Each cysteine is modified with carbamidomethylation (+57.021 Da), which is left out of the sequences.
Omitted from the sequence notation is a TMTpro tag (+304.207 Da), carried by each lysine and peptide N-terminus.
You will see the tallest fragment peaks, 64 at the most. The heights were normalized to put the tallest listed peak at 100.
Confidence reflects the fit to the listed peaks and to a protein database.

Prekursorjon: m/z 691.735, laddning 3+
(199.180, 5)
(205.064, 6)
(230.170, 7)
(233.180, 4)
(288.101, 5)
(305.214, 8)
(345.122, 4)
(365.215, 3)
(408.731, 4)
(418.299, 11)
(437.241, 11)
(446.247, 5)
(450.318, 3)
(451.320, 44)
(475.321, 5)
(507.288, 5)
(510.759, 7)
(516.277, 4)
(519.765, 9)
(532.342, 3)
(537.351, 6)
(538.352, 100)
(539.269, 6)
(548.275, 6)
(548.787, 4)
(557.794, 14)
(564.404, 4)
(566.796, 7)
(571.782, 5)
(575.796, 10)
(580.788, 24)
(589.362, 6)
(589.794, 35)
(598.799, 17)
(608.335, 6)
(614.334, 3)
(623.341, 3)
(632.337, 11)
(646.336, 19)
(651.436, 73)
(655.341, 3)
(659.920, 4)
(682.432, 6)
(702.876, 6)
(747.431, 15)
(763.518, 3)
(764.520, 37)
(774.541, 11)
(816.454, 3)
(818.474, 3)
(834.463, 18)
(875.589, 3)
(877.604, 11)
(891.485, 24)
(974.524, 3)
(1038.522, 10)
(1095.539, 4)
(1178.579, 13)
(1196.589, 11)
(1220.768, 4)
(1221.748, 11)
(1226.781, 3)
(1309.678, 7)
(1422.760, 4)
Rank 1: LGGGTGSGM[+15.9949]GTLLISK, probability 99%
PTMs: oxidation on M9 | Share of listed intensity explained: 57% | Backbone bonds with an ion: 14 of 15 | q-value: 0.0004 | Order not fixed by the main ion series: T5-G6
Annotation:
205.064 → int GM[+15.9949]
305.214 → cleaved tag
418.299 → b1
451.320 → y1
475.321 → b2
532.342 → b3
538.352 → y2
589.362 → b4
651.436 → y3
747.431 → b6
764.520 → y4
816.454 → b7-H2O
834.463 → b7
877.604 → y5
891.485 → b8
974.524 → b9-CH4SO
1038.522 → b9
1095.539 → b10
1178.579 → b11-H2O
1196.589 → b11
1309.678 → b12
1422.760 → b13

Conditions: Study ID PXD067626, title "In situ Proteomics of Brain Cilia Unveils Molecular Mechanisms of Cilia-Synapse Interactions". The sample was obtained from Mus musculus. Sample details: extract: streptavidin-enriched biotinylated proteins; fraction: fraction 11. The proteins had been digested by trypsin. MS/MS fragmentation: HCD.